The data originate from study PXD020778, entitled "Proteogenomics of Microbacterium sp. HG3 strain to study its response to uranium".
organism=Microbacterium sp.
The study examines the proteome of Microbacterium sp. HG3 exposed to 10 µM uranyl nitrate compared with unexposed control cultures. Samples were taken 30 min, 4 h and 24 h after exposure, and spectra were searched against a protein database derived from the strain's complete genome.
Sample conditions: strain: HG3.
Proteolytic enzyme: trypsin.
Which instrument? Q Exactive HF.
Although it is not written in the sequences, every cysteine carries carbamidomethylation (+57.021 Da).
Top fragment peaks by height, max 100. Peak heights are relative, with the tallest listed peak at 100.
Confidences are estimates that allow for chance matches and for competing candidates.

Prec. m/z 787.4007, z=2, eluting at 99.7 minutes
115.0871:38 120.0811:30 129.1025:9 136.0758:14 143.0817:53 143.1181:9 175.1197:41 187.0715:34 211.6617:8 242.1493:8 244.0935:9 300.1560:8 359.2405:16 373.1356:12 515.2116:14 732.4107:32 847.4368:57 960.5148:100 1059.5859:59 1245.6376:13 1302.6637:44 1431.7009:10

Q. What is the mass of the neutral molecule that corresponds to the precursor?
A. With 1.00728 as the proton mass, (m/z − 1.00728) × 2 = 1572.787 Da.

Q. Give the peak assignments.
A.
- 175.1197: y1+
- 359.2405: y3+
- 732.4107: y6+
- 847.4368: y7+
- 960.5148: y8+
- 1059.5859: y9+
- 1245.6376: y11+
- 1302.6637: y12+
- 1431.7009: y13+
- 143.0817: b2+
- 515.2116: b6+
- 115.0871: a2+
- 187.0715: internal-EG
- 244.0935: internal-EGG
- 373.1356: internal-EGGE

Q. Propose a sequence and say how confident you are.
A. AAEGGEVIDLMEALR, probability 99%

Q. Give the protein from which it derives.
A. Non-homologous end joining protein Ku (ku, A0A4Y4B3F3, Microbacterium maritypicum), residues 245 to 259 (other genes whose proteins hold it: 1).

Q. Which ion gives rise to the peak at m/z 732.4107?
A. The identity of the m/z 732.4107 peak is y6+: the last 6 residues (LMEALR), charge 1+.